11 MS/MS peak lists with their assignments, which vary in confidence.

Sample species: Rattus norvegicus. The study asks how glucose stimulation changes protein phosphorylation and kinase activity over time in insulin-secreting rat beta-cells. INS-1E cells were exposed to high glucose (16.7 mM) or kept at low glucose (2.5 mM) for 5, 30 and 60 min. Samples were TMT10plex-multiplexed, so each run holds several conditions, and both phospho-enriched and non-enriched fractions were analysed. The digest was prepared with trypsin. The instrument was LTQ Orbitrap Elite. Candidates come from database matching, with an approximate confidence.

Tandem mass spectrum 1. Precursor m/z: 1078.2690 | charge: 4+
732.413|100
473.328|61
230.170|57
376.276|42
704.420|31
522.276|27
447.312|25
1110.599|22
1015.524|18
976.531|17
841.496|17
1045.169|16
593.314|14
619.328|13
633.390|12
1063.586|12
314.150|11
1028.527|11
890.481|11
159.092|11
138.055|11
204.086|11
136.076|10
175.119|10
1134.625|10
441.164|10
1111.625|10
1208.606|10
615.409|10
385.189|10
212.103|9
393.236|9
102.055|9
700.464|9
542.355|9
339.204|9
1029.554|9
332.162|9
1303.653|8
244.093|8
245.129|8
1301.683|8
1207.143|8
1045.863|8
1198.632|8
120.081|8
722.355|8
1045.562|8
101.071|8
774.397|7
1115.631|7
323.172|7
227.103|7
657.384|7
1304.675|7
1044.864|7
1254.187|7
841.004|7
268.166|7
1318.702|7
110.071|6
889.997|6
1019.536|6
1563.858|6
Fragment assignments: y1 +K[+229.1629] at 376.276; y2 +P at 473.328; b1 +[+229.1629]-Y at 393.236; b2 +E at 522.276; b3 +P at 619.328; b4 +I at 732.413; b6 +PF at 976.531; y3-98 at 542.355; y4-98 at 657.384; y8-98 at 1110.599; b7-18 at 1045.562; b10-64 at 1304.675; a4 at 704.420; int(PN) at 212.103; int(EP) at 227.103; int(NE) at 244.093; int(PF) at 245.129; int(PFS-18) at 314.150; int(PFS) at 332.162; Imm-Q at 101.071; Imm-E at 102.055; Imm-H at 110.071; Imm-F at 120.081; Imm-Y at 136.076; cleaved tag at 230.170
Assignment: [+229.1629]-YEPIPFSASM[+15.9949]NESTPTGITDHIAQGPDPNLEDS[+79.9663]PK[+229.1629]
Certainty: 90%
Next best: n/a
Theoretical neutral mass: 4309.0180 Da; Matched intensity: 57%; Backbone bonds with an ion: 7 of 34; Species: Rattus norvegicus

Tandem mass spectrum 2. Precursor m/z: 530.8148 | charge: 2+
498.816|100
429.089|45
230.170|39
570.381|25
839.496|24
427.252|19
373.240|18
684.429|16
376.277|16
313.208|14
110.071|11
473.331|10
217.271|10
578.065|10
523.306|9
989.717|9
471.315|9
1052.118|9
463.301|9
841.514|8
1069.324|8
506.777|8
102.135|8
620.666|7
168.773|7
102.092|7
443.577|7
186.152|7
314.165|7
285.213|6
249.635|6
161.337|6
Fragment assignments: no ion series assigned
Assignment: unidentified

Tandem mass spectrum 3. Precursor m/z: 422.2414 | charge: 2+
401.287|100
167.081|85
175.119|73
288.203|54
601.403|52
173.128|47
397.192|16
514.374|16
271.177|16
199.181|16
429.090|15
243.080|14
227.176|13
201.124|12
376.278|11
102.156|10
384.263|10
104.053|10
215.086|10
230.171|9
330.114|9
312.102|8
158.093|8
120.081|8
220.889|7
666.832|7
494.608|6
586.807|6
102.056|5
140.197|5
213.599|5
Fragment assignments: no ion series assigned
Assignment: no peptide assigned

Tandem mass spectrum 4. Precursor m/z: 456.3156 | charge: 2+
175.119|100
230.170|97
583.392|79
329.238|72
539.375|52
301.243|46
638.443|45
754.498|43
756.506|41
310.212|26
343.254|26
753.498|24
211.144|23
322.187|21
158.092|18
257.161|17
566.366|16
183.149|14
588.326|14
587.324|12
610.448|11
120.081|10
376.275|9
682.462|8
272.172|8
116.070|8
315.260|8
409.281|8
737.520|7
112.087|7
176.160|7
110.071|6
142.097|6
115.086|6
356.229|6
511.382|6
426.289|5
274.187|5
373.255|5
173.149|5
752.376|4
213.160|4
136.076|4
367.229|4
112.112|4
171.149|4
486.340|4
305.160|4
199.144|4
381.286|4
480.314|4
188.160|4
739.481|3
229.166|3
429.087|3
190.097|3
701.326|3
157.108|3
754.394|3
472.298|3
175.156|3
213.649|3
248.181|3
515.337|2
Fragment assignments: no ion series assigned
Assignment: unassigned

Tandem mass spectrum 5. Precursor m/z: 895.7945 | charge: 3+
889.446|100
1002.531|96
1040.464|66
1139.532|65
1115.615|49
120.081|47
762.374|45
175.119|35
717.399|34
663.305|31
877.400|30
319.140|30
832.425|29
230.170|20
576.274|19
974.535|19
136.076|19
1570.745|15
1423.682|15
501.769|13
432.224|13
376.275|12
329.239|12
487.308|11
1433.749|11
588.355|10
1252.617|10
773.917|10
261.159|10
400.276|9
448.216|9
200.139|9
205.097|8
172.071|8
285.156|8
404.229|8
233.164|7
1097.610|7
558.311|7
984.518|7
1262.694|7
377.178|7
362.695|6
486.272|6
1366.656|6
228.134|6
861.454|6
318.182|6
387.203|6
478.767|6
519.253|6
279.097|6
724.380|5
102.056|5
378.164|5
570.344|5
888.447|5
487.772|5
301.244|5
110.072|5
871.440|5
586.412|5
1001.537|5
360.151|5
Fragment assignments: no ion series assigned
Assignment: no confident match

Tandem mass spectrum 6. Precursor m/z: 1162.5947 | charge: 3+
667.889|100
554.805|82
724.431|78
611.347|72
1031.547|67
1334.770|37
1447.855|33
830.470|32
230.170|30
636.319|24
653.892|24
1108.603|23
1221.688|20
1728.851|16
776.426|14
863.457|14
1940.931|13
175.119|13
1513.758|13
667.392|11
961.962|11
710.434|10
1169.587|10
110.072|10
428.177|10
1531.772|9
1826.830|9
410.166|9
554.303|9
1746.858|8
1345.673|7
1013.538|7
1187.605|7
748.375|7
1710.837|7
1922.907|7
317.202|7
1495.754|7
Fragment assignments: y1 +R at 175.119; y7 at 776.426; y8 +S at 863.457; y10 +PA at 1031.547; y16 at 1531.772; y19 +GGT[+79.9663] at 1826.830; b1 +[+229.1629]-S at 317.202; b4 +FGD at 636.319; b6 +K[+229.1629]D at 1108.603; b6^2+ at 554.805; b7 +L at 1221.688; b7^2+ at 611.347; b8 +I at 1334.770; b8^2+ at 667.889; b9 +L at 1447.855; b9^2+ at 724.431; y10-18 at 1013.538; y12-18 at 1187.605; y14-18 at 1345.673; y16-18 at 1513.758; y19-98 at 1728.851; cleaved tag at 230.170
Assignment: [+229.1629]-SFGDK[+229.1629]DLILPNGGT[+79.9663]PAGTSSPASSSSLLNR with an M+1 precursor
Certainty: 90%
Next best: n/a
Theoretical neutral mass: 3483.7652 Da; Matched intensity: 79%; Backbone bonds with an ion: 12 of 29

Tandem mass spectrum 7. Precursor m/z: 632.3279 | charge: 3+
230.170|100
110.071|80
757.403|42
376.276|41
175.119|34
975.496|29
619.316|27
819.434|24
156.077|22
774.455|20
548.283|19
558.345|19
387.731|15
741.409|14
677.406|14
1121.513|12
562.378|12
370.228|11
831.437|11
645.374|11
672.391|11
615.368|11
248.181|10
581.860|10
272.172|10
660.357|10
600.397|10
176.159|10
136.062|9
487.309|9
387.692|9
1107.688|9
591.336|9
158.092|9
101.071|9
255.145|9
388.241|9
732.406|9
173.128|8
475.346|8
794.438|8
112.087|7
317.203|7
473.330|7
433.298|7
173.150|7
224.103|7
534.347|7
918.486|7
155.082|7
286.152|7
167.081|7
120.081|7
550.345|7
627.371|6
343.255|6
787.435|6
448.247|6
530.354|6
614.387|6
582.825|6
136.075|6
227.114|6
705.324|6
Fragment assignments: no ion series assigned
Assignment: unknown

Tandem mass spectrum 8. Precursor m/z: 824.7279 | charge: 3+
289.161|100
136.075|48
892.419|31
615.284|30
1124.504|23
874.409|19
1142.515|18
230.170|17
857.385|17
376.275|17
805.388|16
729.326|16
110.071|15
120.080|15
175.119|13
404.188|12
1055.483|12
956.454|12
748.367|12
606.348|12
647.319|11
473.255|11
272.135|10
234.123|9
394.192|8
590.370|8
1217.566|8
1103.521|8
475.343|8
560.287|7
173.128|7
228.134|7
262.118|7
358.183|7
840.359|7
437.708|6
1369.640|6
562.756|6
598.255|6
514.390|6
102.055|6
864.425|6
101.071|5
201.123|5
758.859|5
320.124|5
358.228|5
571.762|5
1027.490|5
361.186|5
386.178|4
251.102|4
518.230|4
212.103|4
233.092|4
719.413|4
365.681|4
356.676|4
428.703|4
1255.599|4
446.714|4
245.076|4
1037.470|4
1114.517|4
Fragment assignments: no ion series assigned
Assignment: not identified

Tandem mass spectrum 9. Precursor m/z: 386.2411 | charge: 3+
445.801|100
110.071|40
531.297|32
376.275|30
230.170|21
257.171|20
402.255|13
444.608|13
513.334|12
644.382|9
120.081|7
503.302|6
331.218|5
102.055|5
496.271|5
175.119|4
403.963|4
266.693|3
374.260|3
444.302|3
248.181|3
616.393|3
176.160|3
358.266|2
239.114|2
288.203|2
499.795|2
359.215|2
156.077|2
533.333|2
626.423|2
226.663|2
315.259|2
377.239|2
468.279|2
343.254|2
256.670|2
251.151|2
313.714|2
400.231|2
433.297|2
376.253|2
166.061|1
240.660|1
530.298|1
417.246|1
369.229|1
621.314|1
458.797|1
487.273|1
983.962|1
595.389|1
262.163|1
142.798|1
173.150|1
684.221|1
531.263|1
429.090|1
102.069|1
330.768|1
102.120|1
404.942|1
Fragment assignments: no ion series assigned
Assignment: unidentified

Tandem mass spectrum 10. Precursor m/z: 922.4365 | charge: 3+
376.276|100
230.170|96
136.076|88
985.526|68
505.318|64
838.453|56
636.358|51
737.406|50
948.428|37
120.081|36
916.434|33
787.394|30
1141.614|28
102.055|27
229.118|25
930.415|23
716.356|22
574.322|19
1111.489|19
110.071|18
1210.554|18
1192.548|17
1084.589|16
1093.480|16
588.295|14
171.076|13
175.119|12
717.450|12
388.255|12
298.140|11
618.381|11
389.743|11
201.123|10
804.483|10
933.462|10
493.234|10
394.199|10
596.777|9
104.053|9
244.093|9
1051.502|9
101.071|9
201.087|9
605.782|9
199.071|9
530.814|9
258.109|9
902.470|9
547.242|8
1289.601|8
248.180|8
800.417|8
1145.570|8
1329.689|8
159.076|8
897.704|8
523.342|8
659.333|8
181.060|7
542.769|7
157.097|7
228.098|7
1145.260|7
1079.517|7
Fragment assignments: no ion series assigned
Assignment: none found

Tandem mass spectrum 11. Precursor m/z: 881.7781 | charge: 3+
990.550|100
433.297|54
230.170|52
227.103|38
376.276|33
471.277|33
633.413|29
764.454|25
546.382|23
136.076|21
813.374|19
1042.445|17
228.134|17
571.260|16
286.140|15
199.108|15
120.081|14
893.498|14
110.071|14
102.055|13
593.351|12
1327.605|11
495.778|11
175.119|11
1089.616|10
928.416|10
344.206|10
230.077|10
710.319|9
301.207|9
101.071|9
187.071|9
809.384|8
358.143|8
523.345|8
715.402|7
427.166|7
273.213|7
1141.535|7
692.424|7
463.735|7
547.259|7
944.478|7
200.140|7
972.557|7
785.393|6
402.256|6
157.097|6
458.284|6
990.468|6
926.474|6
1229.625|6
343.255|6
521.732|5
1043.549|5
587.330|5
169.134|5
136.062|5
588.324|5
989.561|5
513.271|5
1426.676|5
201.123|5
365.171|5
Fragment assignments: no ion series assigned
Assignment: no reliable match